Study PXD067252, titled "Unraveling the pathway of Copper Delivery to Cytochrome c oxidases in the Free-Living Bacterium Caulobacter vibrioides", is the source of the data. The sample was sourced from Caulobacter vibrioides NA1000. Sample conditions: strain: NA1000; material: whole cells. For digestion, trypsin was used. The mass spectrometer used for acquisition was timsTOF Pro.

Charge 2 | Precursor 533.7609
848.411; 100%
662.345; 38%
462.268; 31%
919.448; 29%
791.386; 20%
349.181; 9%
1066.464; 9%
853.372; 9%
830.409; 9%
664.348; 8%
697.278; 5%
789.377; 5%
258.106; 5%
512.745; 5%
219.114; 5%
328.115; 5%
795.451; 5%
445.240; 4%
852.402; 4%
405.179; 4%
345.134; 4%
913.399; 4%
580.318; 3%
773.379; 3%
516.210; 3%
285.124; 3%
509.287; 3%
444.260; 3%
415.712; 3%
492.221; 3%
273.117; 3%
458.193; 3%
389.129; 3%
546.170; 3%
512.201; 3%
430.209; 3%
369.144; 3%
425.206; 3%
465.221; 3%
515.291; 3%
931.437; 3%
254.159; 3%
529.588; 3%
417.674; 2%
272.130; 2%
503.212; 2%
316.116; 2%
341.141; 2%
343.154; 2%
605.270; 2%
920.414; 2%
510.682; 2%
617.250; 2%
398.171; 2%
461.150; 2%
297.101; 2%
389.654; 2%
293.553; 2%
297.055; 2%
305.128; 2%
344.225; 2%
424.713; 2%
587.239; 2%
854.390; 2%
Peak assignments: 848.41: y8 | 662.35: y6 | 462.27: y4 | 919.45: y9 | 791.39: y7 | 349.18: y3 | 830.41: y8-H2O | 219.11: b2 | 445.24: y4-NH3 | 405.18: b4 | 773.38: y7-H2O | 516.21: b5-H2O | 444.26: y4-H2O | 415.71: y8-H2O++ | 515.29: y5-H2O | 316.12: internal GEE | 424.71: y8++ | 587.24: b6-H2O
Ranked matches: {"FAGEEALSSR": "99%"}
Formula: C45H71N13O17; Calculated monoisotopic mass: 1065.5091 Da; Mass error: -1.7 ppm; Explained intensity: 64%; Bonds covered: 6 of 9; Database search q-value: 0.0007; Taxon: Caulobacter vibrioides; Termini: one end was not made by the enzyme